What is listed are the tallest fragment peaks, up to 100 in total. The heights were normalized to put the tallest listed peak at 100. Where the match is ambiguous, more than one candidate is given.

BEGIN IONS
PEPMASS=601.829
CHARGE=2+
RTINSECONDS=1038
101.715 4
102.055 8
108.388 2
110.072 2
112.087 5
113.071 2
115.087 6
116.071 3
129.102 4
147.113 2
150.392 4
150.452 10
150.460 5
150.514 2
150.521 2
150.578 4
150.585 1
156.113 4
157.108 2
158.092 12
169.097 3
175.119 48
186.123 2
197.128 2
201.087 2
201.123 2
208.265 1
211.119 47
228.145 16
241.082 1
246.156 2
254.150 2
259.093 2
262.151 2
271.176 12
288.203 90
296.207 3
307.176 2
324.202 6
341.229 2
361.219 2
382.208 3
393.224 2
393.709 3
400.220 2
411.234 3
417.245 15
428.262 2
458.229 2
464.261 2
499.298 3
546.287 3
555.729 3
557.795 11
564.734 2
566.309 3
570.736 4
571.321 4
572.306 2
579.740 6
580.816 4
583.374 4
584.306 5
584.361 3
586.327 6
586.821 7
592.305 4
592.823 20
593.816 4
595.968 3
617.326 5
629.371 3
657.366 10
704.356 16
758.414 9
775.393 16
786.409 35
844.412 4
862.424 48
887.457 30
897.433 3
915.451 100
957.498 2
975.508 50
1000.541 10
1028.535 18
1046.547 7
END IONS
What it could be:
1) ARISASAEELR, probability 99%
Modified residues: none
Share of listed intensity explained: 83%
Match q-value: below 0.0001
Source protein: Apolipoprotein A-IV (APOA4, P06727)
Position in protein: 254-264
Neutral mass: 1201.643 Da
Order not shown by the fragments: none
Matched peaks: y1 +R at 175.119, y2 +L at 288.203, y3 +E at 417.245, y4 +E at 546.287, y5 +A at 617.326, y6 +S at 704.356, y7 +A at 775.393, y8 +S at 862.424, y9 +I at 975.508, y10++ +R at 566.309, b2 +AR at 228.145, b3 +I at 341.229, b4 +S at 428.262, b5 +A at 499.298, b6 +S at 586.327, b7 +A at 657.366, b8 +E at 786.409, b8++ at 393.709, b9 +E at 915.451, b9++ at 458.229, b10 +L at 1028.535, y1-H2O at 157.108, y1-NH3 at 158.092, y2-NH3 at 271.176, y3-NH3 at 400.220, y8-H2O at 844.412, y9-H2O at 957.498, y10-NH3++ at 557.795, b2-NH3 at 211.119, b3-NH3 at 324.202, b4-NH3 at 411.234, b9-H2O at 897.433, a7 at 629.371, a8 at 758.414, a9 at 887.457, a10 at 1000.541, p-H2O++ at 592.823, int(AE) at 201.087, int(IS) at 201.123, int(EE-H2O) at 241.082, int(EE) at 259.093, imm E at 102.055, imm R-NH3 at 112.087

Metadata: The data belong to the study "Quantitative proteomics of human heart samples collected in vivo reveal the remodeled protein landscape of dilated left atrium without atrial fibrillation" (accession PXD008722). The sample under study is from Homo sapiens. Recorded for this sample: material: right atrium biopsy; clinical group: mitral valve regurgitation; fraction: 6. The peptides result from digestion with trypsin. Acquisition: HCD on Q Exactive.